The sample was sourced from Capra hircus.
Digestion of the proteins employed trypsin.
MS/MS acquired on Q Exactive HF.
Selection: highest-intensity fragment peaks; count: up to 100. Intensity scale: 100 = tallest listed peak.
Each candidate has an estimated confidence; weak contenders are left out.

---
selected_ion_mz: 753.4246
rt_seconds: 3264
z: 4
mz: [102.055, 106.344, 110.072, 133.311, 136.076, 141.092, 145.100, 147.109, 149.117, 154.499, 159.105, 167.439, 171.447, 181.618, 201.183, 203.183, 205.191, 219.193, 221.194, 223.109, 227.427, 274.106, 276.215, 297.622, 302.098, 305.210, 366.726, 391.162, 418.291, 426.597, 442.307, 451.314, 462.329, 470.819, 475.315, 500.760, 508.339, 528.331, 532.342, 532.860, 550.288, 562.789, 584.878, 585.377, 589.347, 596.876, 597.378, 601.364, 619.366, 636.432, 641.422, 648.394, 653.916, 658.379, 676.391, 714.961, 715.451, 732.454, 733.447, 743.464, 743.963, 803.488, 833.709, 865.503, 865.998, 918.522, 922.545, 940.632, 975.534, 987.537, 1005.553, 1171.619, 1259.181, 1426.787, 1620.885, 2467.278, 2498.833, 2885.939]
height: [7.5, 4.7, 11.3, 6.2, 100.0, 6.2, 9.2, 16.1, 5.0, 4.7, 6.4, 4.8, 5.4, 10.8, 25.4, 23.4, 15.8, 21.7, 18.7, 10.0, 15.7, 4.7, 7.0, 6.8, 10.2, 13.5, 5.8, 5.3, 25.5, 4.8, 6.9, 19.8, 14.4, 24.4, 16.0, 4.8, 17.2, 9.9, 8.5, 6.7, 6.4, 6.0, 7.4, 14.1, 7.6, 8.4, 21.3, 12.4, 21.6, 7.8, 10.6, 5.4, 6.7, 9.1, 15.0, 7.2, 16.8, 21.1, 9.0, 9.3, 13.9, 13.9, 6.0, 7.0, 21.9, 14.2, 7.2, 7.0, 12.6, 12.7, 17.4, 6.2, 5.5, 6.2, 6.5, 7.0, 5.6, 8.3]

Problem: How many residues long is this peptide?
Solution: Residues: 19.

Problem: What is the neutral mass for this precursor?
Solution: Evaluating 4 × (m/z − 1.00728) gives 3009.669 Da.

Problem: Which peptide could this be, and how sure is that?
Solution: (itraq8)-LGGSLADSYLDEGFLLD(cam)K(itraq8)K(itraq8), probability 0.90

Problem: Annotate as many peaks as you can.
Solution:
y1 +K(itraq8): 451.314
y2^2 +K(itraq8): 442.307
y3^2 +D(cam): 528.331
y4^2 +L: 584.878
y5^2 +L: 641.422
y6^2 +F: 714.961
y7^2 +G: 743.464
y9^2 +DE: 865.503
b1 +(itraq8)-L: 418.291
b2 +G: 475.315
b3 +G: 532.342
b4 +S: 619.366
b5 +L: 732.454
b6 +A: 803.488
b7 +D: 918.522
b8 +S: 1005.553
b4-H2O: 601.364
b8-H2O: 987.537
int DEG: 302.098
Imm-E: 102.055
Imm-Y: 136.076
cleaved tag: 305.210
y7^2 13C: 743.963

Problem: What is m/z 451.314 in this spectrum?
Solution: m/z 451.314 is assigned as y1, that is, the last residue (K), charge 1+.

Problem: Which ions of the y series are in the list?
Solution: y1, y2, y3, y4, y5, y6, y7 and y9.

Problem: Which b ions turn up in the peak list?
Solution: b1, b2, b3, b4, b5, b6, b7 and b8.

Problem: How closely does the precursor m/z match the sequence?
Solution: Since the calculated m/z is 753.4270, the error works out to -3.2 ppm.